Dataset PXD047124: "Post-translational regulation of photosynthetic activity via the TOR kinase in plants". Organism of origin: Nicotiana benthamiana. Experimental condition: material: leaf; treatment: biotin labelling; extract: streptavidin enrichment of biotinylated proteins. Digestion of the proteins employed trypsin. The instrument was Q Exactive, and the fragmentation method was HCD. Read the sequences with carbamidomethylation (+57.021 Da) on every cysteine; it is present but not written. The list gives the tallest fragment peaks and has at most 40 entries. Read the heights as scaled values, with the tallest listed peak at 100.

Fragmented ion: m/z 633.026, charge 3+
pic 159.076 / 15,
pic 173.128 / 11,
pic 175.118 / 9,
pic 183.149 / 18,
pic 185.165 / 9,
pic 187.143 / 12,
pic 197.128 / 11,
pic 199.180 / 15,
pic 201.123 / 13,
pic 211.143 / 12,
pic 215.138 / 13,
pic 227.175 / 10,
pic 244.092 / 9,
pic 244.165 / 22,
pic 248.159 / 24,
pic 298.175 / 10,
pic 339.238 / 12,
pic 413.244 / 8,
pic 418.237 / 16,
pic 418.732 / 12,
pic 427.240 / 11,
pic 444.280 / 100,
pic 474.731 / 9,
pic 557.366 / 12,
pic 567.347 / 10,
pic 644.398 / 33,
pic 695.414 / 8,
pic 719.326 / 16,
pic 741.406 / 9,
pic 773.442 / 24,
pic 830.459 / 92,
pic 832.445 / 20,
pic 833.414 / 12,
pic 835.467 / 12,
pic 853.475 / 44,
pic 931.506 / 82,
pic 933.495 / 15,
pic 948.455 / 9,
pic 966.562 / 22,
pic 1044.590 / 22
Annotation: y2 248.159, y4 444.280, y5 557.366, y6 644.398, y7 773.442, y8 830.459, y9 931.506, y10 1044.590, b2 211.143, b3 339.238, b5 567.347, b8 853.475, b8++ 427.240, b9 966.562, b8-H2O 835.467, b8-H2O++ 418.237, b8-NH3++ 418.732, a2 183.149, int. SA 159.076, int. SL-CO 173.128, int. LT-CO 187.143, int. PV 197.128, int. SL 201.123, int. LT 215.138, int. DQ 244.092, int. SLP 298.175
Best candidate: PLKIDQSALTGESLPVTK - very strong, 99%
Modified residues: none
Chemical formula: C84H145N21O28
Calculated monoisotopic mass: 1896.0568 Da
Bonds covered: 11 of 17
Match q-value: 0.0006
Peptide ends: one end was not made by the enzyme
Stretches of unproven order: P1-L2, I4-D5, Q6-A8, P15-V16, T17-K18